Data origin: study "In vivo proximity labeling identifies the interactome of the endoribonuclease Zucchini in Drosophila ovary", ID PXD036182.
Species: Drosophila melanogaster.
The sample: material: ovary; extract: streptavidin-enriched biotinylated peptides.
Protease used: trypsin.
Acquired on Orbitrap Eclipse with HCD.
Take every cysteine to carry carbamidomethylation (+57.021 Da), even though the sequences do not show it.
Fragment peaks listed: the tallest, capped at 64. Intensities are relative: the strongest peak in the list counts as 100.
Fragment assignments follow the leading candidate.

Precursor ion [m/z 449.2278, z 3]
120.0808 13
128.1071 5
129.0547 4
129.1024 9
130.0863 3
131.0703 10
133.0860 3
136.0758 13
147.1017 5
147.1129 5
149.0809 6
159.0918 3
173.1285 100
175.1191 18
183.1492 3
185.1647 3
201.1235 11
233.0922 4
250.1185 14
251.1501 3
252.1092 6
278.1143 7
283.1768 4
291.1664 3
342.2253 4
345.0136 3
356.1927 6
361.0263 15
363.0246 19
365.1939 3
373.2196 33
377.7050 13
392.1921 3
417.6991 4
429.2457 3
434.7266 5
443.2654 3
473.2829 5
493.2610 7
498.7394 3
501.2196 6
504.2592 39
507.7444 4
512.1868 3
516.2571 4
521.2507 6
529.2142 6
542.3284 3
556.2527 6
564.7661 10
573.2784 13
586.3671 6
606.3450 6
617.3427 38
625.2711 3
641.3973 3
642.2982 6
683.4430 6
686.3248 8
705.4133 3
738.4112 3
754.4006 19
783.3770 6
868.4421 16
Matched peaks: 173.1285 = a2; 504.2592 = y4; 617.3427 = y5; 373.2196 = y3; 754.4006 = y6; 175.1191 = y1; 868.4421 = y7; 250.1185 = internal NY-CO; 377.7050 = y6(2+); 573.2784 = y9(2+); 136.0758 = imm Y; 201.1235 = b2; 564.7661 = y9-NH3(2+); 278.1143 = internal NY; 356.1927 = y3-NH3; 252.1092 = internal NH; 529.2142 = internal NYNH; 434.7266 = y7(2+); 507.7444 = y8-NH3(2+); 516.2571 = y8(2+); 251.1501 = internal HL; 365.1939 = internal NHL
Proposed peptides:
  SLNYNHLMPTR	0.99
Mods: none; Elemental formula: C58H92N18O17S; Monoisotopic mass: 1344.6609 Da; Precursor error: +0.5 ppm; Species: Drosophila melanogaster